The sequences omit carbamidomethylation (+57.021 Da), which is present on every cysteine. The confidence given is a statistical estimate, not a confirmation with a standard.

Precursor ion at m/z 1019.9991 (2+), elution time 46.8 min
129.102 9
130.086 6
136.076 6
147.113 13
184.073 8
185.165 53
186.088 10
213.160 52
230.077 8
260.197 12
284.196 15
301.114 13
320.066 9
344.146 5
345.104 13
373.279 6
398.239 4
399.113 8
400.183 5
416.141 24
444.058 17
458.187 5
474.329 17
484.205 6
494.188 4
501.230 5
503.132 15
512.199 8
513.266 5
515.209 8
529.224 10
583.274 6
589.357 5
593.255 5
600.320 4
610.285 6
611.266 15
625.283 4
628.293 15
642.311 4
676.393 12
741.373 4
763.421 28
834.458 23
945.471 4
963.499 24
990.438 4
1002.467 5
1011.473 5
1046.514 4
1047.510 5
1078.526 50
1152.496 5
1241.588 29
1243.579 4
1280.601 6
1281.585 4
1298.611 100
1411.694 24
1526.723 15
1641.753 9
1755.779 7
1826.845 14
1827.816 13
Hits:
  IVANDDLGYDEASSDTLLK	confident, 99%
Modified residues: none
Elemental formula: C87H139N21O35
Theoretical neutral mass: 2037.9742 Da
Error: +4.6 ppm
Intensity explained: 81%
Source protein: Spectrin beta chain, non-erythrocytic 1 (SPTBN1, A0A2B4S1Q1)
Location: 336-354
Organism: Stylophora pistillata
Neutral mass: 2037.984 Da
Order taken from the database: I1-V2
Fragment matches: {"147.113": "y1", "260.197": "y2", "373.279": "y3", "474.329": "y4", "589.357": "y5", "676.393": "y6", "763.421": "y7", "834.458": "y8", "963.499": "y9", "1078.526": "y10", "1241.588": "y11", "1298.611": "y12", "1411.694": "y13", "1526.723": "y14", "1641.753": "y15", "1755.779": "y16", "1826.845": "y17", "213.160": "b2", "284.196": "b3", "398.239": "b4", "513.266": "b5", "628.293": "b6", "741.373": "b7", "129.102": "y1-H2O", "130.086": "y1-NH3", "1280.601": "y12-H2O", "1281.585": "y12-NH3", "610.285": "b6-H2O", "611.266": "b6-NH3", "185.165": "a2", "1011.473": "prec-NH3²⁺", "186.088": "internal-AN", "230.077": "internal-ND", "301.114": "internal-AND", "344.146": "internal-DDL", "345.104": "internal-NDD", "400.183": "internal-VAND", "416.141": "internal-ANDD", "458.187": "internal-NDDL", "136.076": "immonium Y"}

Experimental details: This one is from Stylophora pistillata. Sample conditions: material: whole body tissue; treatment: seawater pCO2 ~940 ppm; time: 62 days; medium: seawater at 28 C; method: Q Exactive HF, label-free. Digestion enzyme: trypsin. Fragmentation: HCD.